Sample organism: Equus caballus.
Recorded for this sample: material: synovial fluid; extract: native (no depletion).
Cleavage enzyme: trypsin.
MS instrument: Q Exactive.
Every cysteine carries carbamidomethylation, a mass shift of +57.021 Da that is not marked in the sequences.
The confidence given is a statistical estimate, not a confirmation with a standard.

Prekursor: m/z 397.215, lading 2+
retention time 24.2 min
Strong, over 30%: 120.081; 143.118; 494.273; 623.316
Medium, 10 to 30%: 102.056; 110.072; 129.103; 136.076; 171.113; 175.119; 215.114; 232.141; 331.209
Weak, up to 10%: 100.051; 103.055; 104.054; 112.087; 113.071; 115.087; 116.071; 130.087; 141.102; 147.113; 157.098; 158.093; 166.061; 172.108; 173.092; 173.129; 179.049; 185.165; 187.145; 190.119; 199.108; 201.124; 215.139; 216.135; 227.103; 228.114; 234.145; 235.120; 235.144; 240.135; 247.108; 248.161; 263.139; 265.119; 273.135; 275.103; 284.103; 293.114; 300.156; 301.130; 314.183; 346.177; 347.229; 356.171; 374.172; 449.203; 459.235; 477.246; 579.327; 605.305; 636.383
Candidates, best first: unassigned